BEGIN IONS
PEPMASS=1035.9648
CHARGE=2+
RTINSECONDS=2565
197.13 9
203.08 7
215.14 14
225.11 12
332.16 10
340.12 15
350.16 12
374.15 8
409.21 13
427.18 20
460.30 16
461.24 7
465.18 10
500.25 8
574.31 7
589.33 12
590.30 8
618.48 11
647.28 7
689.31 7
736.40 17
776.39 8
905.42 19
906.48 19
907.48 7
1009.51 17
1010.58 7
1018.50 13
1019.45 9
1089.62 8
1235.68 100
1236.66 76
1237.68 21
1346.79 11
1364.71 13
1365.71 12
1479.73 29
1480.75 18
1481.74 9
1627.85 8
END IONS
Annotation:
- y4, 460.30
- y5, 589.33
- y6, 736.40
- y8, 906.48
- y9, 1009.51
- y11, 1235.68
- y11^2, 618.48
- y12, 1364.71
- y13, 1479.73
- b2-H2O, 225.11
- b3-H2O, 340.12
- b4-H2O, 427.18
- b5-H2O, 574.31
- b6-H2O, 689.31
- a2, 215.14
- a8, 905.42
- y8 13C, 907.48
- y9 13C, 1010.58
- y11 13C, 1236.66
- y12 13C, 1365.71
- y13 13C, 1480.75
Interpretation: ELDSFDEPECGLFEEIAK
Reliability: 0.90
Molecular formula: C91H135N19O34S | Backbone bonds with an ion: 8 of 17 | Residues whose order the peaks leave open: E1-F5, P8-E9, G11-L12, E15-K18

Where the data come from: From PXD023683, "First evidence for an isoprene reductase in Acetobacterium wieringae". The digest was prepared with trypsin. Data were collected with HCD fragmentation on Orbitrap Fusion Lumos. Low-resolution MS/MS; allow 0.5 m/z on fragment masses.